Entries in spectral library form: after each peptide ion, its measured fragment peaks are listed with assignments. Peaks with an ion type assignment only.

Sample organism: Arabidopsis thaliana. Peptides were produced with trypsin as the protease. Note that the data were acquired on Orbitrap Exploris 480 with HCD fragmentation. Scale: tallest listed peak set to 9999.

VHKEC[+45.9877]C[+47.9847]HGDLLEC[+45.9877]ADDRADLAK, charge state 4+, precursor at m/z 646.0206
129.103 <9999> y1-H2O
130.087 <6816> y1-NH3
147.113 <7729> y1
209.140 <2427> a2
218.151 <3130> y2
237.135 <8075> b2
266.162 <1493> int HK
331.235 <3095> y3
337.204 <1526> y6^2+
394.718 <6991> y7^2+
458.202 <1308> int ADDR
494.273 <2016> b4
552.191 <2414> b9^2+
562.249 <1784> y10^2+
596.607 <1485> y16^3+
596.943 <1936> y16^3+ iso1
608.730 <1525> b10^2+
621.255 <7109> y21^4+
621.506 <6782> y21^4+ iso1
626.770 <2085> y11^2+
683.312 <2693> y12^2+
729.795 <1604> b12^2+
739.853 <1802> y13^2+
750.953 <1556> b19^3+
782.316 <2785> y20^3+
825.879 <3903> y15^2+
828.008 <1289> y21^3+
1035.392 <2204> y18-H2O^2+
1123.487 <2231> y10
Match probability: 85%

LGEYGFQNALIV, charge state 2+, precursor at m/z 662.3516
120.081 <2563> Imm-F
136.076 <1374> Imm-Y
171.113 <2186> b2
199.181 <1753> int LI-CO
227.176 <1435> int LI
231.171 <9999> y2
243.110 <1556> int QN
299.173 <1876> int NAL
300.156 <3044> b3
314.147 <2027> int QNA
350.136 <1140> int GEY
447.200 <995> int GFQN
463.223 <1339> b4
496.220 <1439> int YGFQ
520.242 <1027> b5
639.317 <1125> a6
649.303 <975> b6-H2O
667.312 <2125> b6
777.358 <1255> b7-H2O
795.371 <3215> b7
892.388 <1860> b8-NH3
909.411 <4157> b8
962.438 <1481> b9-H2O
963.427 <4340> b9-NH3
980.450 <8695> b9
1076.510 <1484> b10-NH3
1093.536 <1217> b10
Match probability: 99%